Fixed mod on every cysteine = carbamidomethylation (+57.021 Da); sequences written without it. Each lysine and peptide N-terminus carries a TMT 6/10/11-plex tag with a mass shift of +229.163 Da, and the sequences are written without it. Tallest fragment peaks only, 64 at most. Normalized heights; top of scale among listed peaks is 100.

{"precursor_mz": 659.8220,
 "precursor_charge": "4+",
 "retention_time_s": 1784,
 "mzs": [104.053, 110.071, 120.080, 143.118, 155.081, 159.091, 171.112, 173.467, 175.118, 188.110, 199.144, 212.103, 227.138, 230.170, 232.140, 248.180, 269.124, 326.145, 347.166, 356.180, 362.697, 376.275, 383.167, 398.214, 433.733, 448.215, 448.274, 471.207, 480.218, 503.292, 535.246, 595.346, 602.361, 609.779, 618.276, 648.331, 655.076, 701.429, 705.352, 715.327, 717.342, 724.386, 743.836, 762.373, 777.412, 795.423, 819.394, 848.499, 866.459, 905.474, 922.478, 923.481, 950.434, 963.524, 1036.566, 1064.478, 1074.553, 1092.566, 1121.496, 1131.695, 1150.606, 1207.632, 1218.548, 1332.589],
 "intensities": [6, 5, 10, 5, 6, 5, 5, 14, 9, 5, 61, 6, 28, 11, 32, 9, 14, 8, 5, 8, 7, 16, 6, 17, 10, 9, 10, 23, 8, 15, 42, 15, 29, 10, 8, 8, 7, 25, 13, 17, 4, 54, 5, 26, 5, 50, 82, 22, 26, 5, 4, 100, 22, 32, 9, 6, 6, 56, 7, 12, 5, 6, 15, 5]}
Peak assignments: 175.118 = y1 +R | 232.140 = y2 +G | 347.166 = y3 +D | 448.215 = y4 +T | 535.246 = y5 +S | 648.331 = y6 +L | 705.352 = y7 +G | 762.373 = y8 +G | 819.394 = y9 +G | 950.434 = y10 +M | 1064.478 = y11 +N | 1121.496 = y12 +G | 1218.548 = y13 +P | 609.779 = y13^2+ | 1332.589 = y15 +GG | 715.327 = y16^2+ +P | 743.836 = y17^2+ +G | 448.274 = b2 +AF | 595.346 = b3 +F | 724.386 = b4 +E | 795.423 = b5 +A | 866.459 = b6 +A | 923.481 = b7 +G | 1036.566 = b8 +L | 1150.606 = b10 +GG | 1207.632 = b11 +G | 777.412 = b5-H2O | 905.474 = b7-H2O | 143.118 = int. GL-CO | 155.081 = int. GP | 171.112 = int. GL | 212.103 = int. GGP | 269.124 = int. PGN | 326.145 = int. GPGN | 480.218 = int. PGGPGN | 104.053 = immonium M | 120.080 = immonium F | 230.170 = intact tag
Putative peptide: AFFEAAGLGGGPGGPGNMGGGLSTDGR
Confidence: near certain
PTMs: only the fixed ones
Formula: C110[13C]4H175N32[15N]O37S
Error: -2.4 ppm
Matched intensity: 61%
From protein: V-type proton ATPase subunit (CTHT_0006530, G0RYF7)
Organism: Chaetomium thermophilum
Measured neutral mass: 2635.259 Da

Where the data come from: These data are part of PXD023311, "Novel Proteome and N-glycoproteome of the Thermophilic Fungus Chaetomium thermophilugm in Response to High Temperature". Sample: Thermochaetoides thermophila. Mycelium ground in liquid nitrogen, phenol extraction, trypsin digestion, TMT-10plex labelling, high-pH reversed-phase fractionation; HILIC glycopeptide enrichment with PNGase F deglycosylation; nanoLC-MS/MS data-dependent acquisition on Orbitrap. Digestion of the proteins employed trypsin. Fragmentation by HCD; spectra measured on Q Exactive Plus.